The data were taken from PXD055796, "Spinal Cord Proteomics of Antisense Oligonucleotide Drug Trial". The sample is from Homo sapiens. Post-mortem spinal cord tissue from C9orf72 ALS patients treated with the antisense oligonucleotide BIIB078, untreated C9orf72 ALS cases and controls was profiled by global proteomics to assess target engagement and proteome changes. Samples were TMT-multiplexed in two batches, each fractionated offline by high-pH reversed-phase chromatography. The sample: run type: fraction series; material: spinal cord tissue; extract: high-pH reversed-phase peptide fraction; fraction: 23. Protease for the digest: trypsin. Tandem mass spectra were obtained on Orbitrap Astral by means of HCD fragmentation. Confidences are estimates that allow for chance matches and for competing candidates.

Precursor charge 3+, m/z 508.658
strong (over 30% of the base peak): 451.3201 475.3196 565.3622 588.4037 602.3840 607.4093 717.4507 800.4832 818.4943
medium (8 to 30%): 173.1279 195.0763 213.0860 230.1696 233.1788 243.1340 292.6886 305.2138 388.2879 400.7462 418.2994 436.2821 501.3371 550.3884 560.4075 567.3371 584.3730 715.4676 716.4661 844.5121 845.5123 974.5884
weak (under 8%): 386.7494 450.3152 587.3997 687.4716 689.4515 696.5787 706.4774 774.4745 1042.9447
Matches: {"[+304.2071]-IGLETVGVK[+304.2071]": "99%"}
PTMs: a TMTpro tag on the N-terminus and a TMTpro tag on K9
Formula: C57[13C]14H124N12[15N]4O19
Intensity explained: 59%
Bond coverage: 8 of 8
From protein: Thioredoxin reductase 1, cytoplasmic (TXNRD1, Q16881)
Location: 450-458
Protein's organism: Homo sapiens
Precursor neutral mass: 1522.952 Da
Order not shown by the fragments: none
Annotated peaks:
| m/z | ion |
|---|---|
| 243.13 | internal-LE |
| 305.21 | tag ion |
| 418.30 | b1 |
| 451.32 | y1 |
| 475.32 | b2 |
| 550.39 | y2 |
| 560.41 | a3 |
| 588.40 | b3 |
| 607.41 | y3 |
| 689.45 | y4-NH3 |
| 706.48 | y4 |
| 717.45 | b4 |
| 800.48 | b5-H2O |
| 818.49 | b5 |
| 974.59 | b7 |